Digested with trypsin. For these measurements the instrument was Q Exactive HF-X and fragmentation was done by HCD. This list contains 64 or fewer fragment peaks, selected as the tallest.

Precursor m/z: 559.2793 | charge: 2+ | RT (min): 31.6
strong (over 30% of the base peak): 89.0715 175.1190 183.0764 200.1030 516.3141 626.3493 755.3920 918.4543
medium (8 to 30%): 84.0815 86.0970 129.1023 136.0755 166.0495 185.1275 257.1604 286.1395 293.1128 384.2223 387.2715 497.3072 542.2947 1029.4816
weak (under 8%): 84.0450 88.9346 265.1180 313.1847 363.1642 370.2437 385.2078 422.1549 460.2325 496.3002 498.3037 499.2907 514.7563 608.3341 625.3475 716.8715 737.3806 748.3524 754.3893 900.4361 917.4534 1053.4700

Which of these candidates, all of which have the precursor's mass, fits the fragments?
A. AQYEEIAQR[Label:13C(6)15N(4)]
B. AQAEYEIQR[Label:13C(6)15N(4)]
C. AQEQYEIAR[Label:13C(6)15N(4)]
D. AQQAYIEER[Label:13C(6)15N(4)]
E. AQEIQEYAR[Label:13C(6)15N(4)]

Candidate A: AQYEEIAQR[Label:13C(6)15N(4)].

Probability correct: 99%
Interpreted peaks:
| m/z | ion |
|---|---|
| 918.45 | y7 |
| 200.10 | b2 |
| 183.08 | b2-NH3 |
| 755.39 | y6 |
| 626.35 | y5 |
| 384.22 | y3 |
| 497.31 | y4 |
| 136.08 | Imm-Y |
| 185.13 | y1 |
| 86.10 | Imm-L/I |
| 1029.48 | y8-NH3 |
| 293.11 | int YE |
| 265.12 | int YE-CO |
| 514.76 | y8-H2O^2+ |
| 363.16 | b3 |
| 313.18 | y2 |
| 422.15 | int YEE |
| 84.05 | Imm-E-H2O |
| 737.38 | y6-H2O |
| 608.33 | y5-H2O |
| 900.44 | y7-H2O |